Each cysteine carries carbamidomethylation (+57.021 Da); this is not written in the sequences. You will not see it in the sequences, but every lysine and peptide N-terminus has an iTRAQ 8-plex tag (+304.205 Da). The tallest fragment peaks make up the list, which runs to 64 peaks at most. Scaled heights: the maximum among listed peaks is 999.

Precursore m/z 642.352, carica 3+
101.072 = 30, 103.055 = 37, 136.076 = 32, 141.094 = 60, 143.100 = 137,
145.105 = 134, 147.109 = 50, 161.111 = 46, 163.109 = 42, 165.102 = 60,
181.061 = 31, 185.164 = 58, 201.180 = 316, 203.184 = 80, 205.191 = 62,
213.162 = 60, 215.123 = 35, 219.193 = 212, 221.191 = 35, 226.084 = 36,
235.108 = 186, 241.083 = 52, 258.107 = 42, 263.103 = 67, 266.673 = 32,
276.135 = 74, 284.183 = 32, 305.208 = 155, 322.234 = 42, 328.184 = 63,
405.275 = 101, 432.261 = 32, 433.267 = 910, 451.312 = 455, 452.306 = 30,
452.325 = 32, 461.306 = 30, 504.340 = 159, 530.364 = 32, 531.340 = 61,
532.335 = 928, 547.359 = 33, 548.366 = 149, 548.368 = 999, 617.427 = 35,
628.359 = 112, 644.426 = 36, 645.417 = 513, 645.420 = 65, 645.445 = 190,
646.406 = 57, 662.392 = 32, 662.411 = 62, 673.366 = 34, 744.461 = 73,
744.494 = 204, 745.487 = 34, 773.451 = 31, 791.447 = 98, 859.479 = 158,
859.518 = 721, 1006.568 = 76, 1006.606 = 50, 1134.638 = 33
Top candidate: QVLVDFQENPK
Match confidence: 0.99
Modifications: only the fixed ones
Molecular formula: C73[13C]14H141N21[15N]2O25
Calculated mass: 1924.0879 Da
Matched intensity: 64%
Measured neutral mass: 1924.034 Da
What each peak is: 101.072 is imm. Q; 185.164 is VL-CO internal; 213.162 is VL internal; 235.108 is DF-CO internal; 258.107 is QE internal; 263.103 is DF internal; 276.135 is FQ internal; 305.208 is cleaved tag; 328.184 is LVD internal; 405.275 is a1; 433.267 is b1; 451.312 is y1; 504.340 is a2; 530.364 is y2-H2O; 531.340 is y2-NH3; 532.335 is b2; 548.368 is y2; 617.427 is a3; 645.420 is b3; 662.411 is y3; 744.494 is b4; 745.487 is b4 isotope; 773.451 is y4-H2O; 791.447 is y4; 859.518 is b5; 1006.606 is b6; 1134.638 is b7

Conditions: Taxon: Arachis hypogaea. Digested with trypsin. MS used: TripleTOF 5600.